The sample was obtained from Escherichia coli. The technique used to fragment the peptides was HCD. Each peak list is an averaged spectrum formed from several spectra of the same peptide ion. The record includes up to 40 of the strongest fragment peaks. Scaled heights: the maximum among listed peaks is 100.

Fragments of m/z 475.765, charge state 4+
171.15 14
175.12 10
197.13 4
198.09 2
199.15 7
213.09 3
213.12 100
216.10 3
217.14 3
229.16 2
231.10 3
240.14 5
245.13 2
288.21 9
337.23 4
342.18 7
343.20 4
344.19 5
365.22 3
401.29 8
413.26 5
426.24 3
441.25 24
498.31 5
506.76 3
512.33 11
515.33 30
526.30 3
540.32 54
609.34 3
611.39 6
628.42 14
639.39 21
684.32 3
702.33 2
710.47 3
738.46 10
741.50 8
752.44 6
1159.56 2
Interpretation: EKSVEELNTELLNLLR, 90%
Mods: none | Matched intensity: 28% | Species: Escherichia coli
Ions assigned: {"175.12": "y1", "288.21": "y2", "401.29": "y3", "515.33": "y4", "628.42": "y5", "741.50": "y6", "702.33": "b6", "1159.56": "b10", "498.31": "y4-17", "611.39": "y5-17", "240.14": "b2-18", "426.24": "b4-18", "684.32": "b6-18", "506.76": "b9-18(2+)", "344.19": "internal TEL"}